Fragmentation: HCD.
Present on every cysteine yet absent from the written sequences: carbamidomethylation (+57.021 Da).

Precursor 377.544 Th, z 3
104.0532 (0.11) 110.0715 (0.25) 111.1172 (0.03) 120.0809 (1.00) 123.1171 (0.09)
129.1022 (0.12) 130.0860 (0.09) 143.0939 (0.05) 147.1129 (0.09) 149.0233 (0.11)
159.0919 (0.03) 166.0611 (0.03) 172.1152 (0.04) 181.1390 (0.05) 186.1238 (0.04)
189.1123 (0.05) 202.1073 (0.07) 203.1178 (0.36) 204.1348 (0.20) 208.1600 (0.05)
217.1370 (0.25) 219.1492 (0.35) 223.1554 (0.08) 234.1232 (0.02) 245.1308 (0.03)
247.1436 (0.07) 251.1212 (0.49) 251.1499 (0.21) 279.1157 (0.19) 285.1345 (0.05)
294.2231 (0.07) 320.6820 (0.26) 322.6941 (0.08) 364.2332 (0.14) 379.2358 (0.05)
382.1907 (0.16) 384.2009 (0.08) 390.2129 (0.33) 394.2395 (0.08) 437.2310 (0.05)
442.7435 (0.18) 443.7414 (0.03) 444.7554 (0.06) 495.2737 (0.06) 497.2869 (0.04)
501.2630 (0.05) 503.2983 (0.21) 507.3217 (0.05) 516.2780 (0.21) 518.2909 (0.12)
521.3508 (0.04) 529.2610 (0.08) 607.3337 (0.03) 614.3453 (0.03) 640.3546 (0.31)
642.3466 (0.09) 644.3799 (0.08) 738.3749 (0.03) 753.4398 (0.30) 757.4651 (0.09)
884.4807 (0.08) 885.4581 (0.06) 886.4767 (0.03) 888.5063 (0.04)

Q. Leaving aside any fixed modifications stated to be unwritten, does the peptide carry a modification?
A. The answer is no.

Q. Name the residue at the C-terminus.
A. Lysine, symbol K.

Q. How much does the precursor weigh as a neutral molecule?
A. That works out to 1129.610 Da: (m/z − 1.00728) × 3.

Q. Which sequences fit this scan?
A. VFMLHIWGK
Assignment confidence: 99%
Close rivals: -

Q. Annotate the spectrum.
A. M immonium (104.05), H immonium (110.07), F immonium (120.08), y1-H2O (129.10), y1-NH3 (130.09), y1 (147.11), W immonium (159.09), y2-H2O (186.12), y2 (204.13), internal ML-CO (217.14), a2 (219.15), internal LH-CO (223.16), internal ML (245.13), b2 (247.14), internal FM-CO (251.12), internal LH (251.15), internal FM (279.12), y5++ (320.68), internal LHI (364.23), internal MLH (382.19), y3 (390.21), internal HIW (437.23), y7++ (442.74), internal MLHI (495.27), y4 (503.30), y8++ (516.28), internal FMLH (529.26), y5 (640.35), y6 (753.44), y7 (884.48)

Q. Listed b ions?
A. b2.

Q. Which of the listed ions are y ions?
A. y1, y2, y3, y4, y5, y6, y7 and y8.

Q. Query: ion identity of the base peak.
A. m/z: 120.0809 | Ion: F immonium | Description: the immonium ion of phenylalanine

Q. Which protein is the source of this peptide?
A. Protein transport protein Sec61 subunit beta (SEC61B, P60468), residues 84 to 92.